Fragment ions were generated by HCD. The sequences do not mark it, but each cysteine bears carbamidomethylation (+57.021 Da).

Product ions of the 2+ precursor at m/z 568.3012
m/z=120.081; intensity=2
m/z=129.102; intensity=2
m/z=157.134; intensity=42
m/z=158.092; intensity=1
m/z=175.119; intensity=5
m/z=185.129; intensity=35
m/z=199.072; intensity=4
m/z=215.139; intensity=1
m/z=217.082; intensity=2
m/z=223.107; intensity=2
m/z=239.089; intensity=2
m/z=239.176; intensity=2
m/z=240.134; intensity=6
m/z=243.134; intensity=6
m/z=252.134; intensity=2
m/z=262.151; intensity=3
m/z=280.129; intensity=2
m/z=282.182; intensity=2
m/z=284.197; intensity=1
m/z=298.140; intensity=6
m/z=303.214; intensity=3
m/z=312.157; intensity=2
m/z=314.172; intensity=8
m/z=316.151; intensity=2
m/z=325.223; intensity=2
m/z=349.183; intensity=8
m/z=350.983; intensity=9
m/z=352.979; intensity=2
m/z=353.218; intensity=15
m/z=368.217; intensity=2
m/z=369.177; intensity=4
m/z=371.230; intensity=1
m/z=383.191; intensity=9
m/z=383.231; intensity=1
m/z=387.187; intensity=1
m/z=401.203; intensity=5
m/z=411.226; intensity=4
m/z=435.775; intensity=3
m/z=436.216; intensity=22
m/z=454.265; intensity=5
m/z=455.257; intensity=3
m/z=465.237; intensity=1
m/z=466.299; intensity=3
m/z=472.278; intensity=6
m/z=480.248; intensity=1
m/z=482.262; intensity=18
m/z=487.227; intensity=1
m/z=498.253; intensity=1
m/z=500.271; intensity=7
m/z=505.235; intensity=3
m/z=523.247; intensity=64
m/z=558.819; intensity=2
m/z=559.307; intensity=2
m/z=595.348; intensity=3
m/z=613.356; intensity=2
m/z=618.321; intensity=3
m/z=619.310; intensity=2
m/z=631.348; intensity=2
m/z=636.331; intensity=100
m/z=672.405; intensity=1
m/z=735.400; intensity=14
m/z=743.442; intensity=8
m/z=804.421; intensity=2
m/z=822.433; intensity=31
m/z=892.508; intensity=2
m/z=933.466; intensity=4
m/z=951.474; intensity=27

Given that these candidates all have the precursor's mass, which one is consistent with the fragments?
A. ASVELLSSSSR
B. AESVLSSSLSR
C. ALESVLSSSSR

C, which is ALESVLSSSSR. b and y ions matched: 9 for A, 5 for B and 14 for C.

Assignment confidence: very strong, 99%
Interpreted peaks: y6 (636.33), y5 (523.25), a2 (157.13), b2 (185.13), y8 (822.43), y9 (951.47), y4 (436.22), b5-18 (482.26), y7 (735.40), b4-18 (383.19), b3 (314.17), y3 (349.18), b5 (500.27), internal-LE (243.13), a5 (472.28), internal-ESV-18 (298.14), b4 (401.20), y1 (175.12), y9-18 (933.47), internal-ES-18 (199.07), y2 (262.15), y6-18 (618.32), b6-18 (595.35), y5-18 (505.24), b6 (613.36), internal-ES (217.08), internal-ESV (316.15), y8-18 (804.42), y6-17 (619.31), y1-17 (158.09), internal-LE-28 (215.14)